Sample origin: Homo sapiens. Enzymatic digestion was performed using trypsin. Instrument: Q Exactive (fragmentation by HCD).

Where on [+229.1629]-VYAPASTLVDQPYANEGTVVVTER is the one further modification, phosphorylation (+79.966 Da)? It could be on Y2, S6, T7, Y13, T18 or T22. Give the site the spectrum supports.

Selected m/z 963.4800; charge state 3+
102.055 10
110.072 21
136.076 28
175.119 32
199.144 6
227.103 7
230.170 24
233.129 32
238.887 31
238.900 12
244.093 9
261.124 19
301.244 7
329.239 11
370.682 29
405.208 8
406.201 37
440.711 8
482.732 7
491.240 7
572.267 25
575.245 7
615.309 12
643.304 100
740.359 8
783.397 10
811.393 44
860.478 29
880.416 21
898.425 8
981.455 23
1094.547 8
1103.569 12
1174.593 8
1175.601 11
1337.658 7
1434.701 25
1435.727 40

Take b2 at 572.267, b3 at 643.304 and b5 at 811.393: this evidence fits Y2 and not S6. Putting the modification on Y2 matches b2 at 572.267, b3 at 643.304 and b5 at 811.393; putting it on T7 does not. Y2, not Y13, is consistent with b2 at 572.267, b3 at 643.304 and b5 at 811.393. Result: site Y2, [+229.1629]-VY[+79.9663]APASTLVDQPYANEGTVVVTER.

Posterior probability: 99%
Interpreted peaks: Imm-E = 102.055; Imm-Y = 136.076; y1 = 175.119; internal-VV = 199.144; whole tag = 230.170; internal-PY-CO = 233.129; internal-DQ = 244.093; internal-PY = 261.124; a1 = 301.244; b1 = 329.239; y3 = 405.208; b2 = 572.267; internal-PYANE = 575.245; a3 = 615.309; b3 = 643.304; b4 = 740.359; a5 = 783.397; b5 = 811.393; y8 = 860.478; b6-H2O = 880.416; b6 = 898.425; b7-H2O = 981.455; b8-H2O = 1094.547; y10 = 1103.569; y11 = 1174.593; y11+i = 1175.601; y12 = 1337.658; y13 = 1434.701